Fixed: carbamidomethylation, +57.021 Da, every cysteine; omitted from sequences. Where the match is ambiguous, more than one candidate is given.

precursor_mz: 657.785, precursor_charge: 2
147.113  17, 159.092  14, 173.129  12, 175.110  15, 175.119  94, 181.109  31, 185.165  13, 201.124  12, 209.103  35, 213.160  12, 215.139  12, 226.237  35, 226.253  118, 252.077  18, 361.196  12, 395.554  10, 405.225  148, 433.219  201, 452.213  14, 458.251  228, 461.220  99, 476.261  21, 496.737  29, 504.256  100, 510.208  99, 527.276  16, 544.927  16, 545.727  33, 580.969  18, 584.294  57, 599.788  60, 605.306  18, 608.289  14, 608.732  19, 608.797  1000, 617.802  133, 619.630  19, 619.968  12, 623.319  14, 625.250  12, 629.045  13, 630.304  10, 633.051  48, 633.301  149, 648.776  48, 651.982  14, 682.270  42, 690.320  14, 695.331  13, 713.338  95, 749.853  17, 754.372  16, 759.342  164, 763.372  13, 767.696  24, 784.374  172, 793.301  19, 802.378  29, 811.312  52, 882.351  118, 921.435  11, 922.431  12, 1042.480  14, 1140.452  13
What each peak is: 175.119 [y1], 361.196 [y2], 458.251 [y3], 625.250 [y4], 682.270 [y5], 811.312 [y6], 882.351 [y7], 510.208 [y8^2], 545.727 [y9^2], 433.219 [b4], 504.256 [b5], 633.301 [b6], 690.320 [b7], 1140.452 [b10], 527.276 [y4-H3PO4], 584.294 [y5-H3PO4], 713.338 [y6-H3PO4], 793.301 [y6-H2O], 784.374 [y7-H3PO4], 921.435 [y8-H3PO4], 461.220 [y8-H3PO4^2], 496.737 [y9-H3PO4^2], 759.342 [b8-H3PO4], 1042.480 [b10-H3PO4], 405.225 [a4], 476.261 [a5], 605.306 [a6], 608.797 [precursor-H3PO4^2], 648.776 [precursor-H2O^2], 181.109 [int(AH-CO)], 209.103 [int(AH)], 159.092 [immonium W], 922.431 [y8-H3PO4+i]
Peptide call: [Gln->pyro-Glu]-QLAHAEGS[Phospho]PWR
How sure: 99%
Elemental formula: C55H80N17O19P
Theoretical neutral mass: 1313.5554 Da
Matched intensity: 80%
Neutral mass: 1313.555 Da

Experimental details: Organism(s): Arabidopsis thaliana. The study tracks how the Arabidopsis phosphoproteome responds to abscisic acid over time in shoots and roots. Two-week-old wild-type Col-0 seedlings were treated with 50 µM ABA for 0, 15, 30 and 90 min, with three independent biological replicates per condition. The sample: strain: Col-0; genotype: wild type; material: shoot; treatment: abscisic acid (ABA); dose: 50 µM; time: 90 min; extract: phosphopeptide enrichment (HAMMOC). The proteins had been digested by trypsin. Measured on Q Exactive (HCD).